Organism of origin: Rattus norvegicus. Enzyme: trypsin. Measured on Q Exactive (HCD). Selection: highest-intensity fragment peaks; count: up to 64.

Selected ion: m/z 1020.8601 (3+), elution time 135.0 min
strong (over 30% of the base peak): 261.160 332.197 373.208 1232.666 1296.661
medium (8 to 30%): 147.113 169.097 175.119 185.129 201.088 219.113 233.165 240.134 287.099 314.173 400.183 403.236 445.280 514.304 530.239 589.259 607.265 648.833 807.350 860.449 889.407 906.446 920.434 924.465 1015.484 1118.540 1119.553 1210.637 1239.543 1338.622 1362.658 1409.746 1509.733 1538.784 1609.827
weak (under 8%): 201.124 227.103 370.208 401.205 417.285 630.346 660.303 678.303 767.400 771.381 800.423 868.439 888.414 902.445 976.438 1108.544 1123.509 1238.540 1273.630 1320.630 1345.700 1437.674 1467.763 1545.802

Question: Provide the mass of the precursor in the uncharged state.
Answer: 3059.558 Da, obtained as 3 × (m/z − 1.00728).

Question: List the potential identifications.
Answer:
* LFALAESLGGYESLAELPAIM[+15.9949]THASVPEK | 99%

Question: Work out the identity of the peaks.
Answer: 147.11 is y1 +K | 373.21 is y3 +PE | 630.35 is y6 +ASV | 767.40 is y7 +H | 1015.48 is y9 +M[+15.9949]T | 1296.66 is y12 +PAI | 648.83 is y12²⁺ | 1409.75 is y13 +L | 1538.78 is y14 +E | 1609.83 is y15 +A | 1108.54 is y21²⁺ | 261.16 is b2 +LF | 332.20 is b3 +A | 445.28 is b4 +L | 1232.67 is y12-CH4SO | 233.17 is a2 | 417.29 is a4 | 169.10 is PA internal | 185.13 is AL internal | 201.09 is AE internal | 201.12 is SL internal | 219.11 is FA internal | 227.10 is PE internal | 314.17 is LAE internal | 401.21 is LAES internal | 403.24 is FALA internal

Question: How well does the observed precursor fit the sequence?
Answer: Theoretical m/z = 1020.8581, thus error = +1.9 ppm.

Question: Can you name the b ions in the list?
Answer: b2, b3 and b4.

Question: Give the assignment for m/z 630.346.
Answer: m/z: 630.346 | Ion: y6 | Description: the last 6 residues (ASVPEK), charge 1+